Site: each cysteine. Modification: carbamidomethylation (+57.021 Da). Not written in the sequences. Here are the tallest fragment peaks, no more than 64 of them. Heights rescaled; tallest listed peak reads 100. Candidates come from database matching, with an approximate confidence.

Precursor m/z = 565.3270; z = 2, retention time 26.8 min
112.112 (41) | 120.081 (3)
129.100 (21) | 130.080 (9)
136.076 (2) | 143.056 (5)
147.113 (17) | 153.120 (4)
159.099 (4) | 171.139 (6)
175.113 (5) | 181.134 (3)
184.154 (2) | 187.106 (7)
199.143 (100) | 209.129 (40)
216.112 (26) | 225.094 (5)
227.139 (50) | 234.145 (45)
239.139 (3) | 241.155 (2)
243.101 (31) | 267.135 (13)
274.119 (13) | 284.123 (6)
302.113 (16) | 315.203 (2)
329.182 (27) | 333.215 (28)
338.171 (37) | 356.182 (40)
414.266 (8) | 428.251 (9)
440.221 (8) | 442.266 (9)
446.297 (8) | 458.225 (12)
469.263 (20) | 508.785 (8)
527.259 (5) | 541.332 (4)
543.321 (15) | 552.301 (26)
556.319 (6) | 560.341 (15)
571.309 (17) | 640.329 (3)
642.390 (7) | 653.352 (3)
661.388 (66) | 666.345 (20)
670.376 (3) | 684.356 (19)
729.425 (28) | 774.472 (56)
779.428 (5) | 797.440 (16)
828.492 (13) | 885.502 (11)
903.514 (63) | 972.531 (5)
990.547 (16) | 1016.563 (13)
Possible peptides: {"[Delta:H(2)C(2)]-ISEITNIVSK": "probable"}
Theoretical neutral mass: 1128.6390 Da
Precursor error: +0.4 ppm
Share of listed intensity explained: 72%
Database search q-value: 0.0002
Protein match: Pregnancy zone protein (PZP, P20742)
Organism: Homo sapiens
Observed mass: 1128.639 Da
Order not shown by the fragments: none
What each peak is: 112.112: a1, 147.113: y1, 187.106: VS internal, 199.143: a2, 209.129: b2-H2O, 227.139: b2, 234.145: y2, 315.203: y3-H2O, 329.182: ITN internal, 333.215: y3, 338.171: b3-H2O, 356.182: b3, 428.251: TNIV internal, 442.266: ITNI internal, 446.297: y4, 458.225: EITN internal, 469.263: b4, 552.301: b5-H2O, 556.319: precursor-H2O^2+, 560.341: y5, 661.388: y6, 666.345: b6-H2O, 684.356: b6, 774.472: y7, 779.428: b7-H2O, 797.440: b7, 885.502: y8-H2O, 903.514: y8, 972.531: y9-H2O, 990.547: y9

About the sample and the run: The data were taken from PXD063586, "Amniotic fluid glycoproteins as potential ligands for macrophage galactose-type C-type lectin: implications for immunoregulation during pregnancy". The sample analysed here came from Homo sapiens. The study tests whether human amniotic fluid glycoproteins bind the macrophage galactose-type C-type lectin (MGL, CLEC10A), a possible immunoregulatory route during pregnancy. Amniotic fluid proteins were isolated by MGL pull-down and by the GalNAc-binding lectins WFL and VVL, and identified by LC-MS/MS. MGL-isolated proteins were also separated by gel into fractions. The sample was digested using trypsin. Data acquired on Orbitrap Exploris 480.